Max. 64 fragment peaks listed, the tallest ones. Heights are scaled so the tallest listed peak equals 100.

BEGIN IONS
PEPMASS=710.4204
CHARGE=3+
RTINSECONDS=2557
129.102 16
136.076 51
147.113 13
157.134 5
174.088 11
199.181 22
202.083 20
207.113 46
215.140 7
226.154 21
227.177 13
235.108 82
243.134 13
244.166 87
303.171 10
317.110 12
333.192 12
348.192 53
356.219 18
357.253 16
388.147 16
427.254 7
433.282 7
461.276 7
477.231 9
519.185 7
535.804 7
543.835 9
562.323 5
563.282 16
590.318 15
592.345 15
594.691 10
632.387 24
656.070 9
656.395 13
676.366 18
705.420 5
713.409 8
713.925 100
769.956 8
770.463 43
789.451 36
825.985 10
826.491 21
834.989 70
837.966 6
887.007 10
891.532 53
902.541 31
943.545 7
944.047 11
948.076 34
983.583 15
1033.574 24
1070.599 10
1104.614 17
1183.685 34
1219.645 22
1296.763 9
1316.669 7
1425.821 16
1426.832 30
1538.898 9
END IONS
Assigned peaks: 129.102 [y1-H2O], 136.076 [Y immonium], 147.113 [y1], 199.181 [internal LI-CO], 207.113 [a2], 215.140 [internal IE-CO], 226.154 [y2-H2O], 227.177 [internal LI], 235.108 [b2], 243.134 [internal IE], 244.166 [y2], 348.192 [b3], 356.219 [internal LIE], 357.253 [y3], 427.254 [internal ALIE], 433.282 [a4], 461.276 [b4], 543.835 [y9++], 562.323 [a5], 590.318 [b5], 592.345 [y10-H2O++], 594.691 [y15+++], 632.387 [y16+++], 656.395 [y11-H2O++], 713.925 [y12++], 770.463 [y13++], 825.985 [y14-H2O++], 834.989 [y14++], 887.007 [b15++], 891.532 [y15++], 943.545 [b16++], 944.047 [b16++ isotope], 948.076 [y16++], 983.583 [y17++], 1183.685 [y10-H2O], 1426.832 [y12]
Potential peptides:
1) YALIEIPKDIDRFVVLPK [99%]
Calculated mass: 2128.2296 Da
Mass error: +4.6 ppm
Matched intensity: 72%
Bond coverage: 10 of 17
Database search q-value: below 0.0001
Taxon: Cellulophaga lytica
Observed mass: 2128.239 Da
Another precursor seems to contribute: NSDAMILLTEWK, 2+, precursor 710.86. Ions: 202.083 [b2], 317.110 [b3], 333.192 [y2], 388.147 [b4], 519.185 [b5], 563.282 [y4], 676.366 [y5], 789.451 [y6], 902.541 [y7], 1033.574 [y8], 1104.614 [y9], 1219.645 [y10]

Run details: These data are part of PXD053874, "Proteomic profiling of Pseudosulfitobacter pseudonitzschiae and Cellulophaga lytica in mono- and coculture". The study covers Cellulophaga lytica and Pseudosulfitobacter pseudonitzschiae. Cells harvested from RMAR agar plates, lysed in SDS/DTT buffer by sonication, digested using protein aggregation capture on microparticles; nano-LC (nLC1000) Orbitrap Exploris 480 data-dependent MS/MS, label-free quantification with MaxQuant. Experimental condition: material: cells from agar colonies; medium: RMAR agar (1.2% agar). Proteolytic enzyme: trypsin. Which instrument and fragmentation? Orbitrap Exploris 480 and HCD.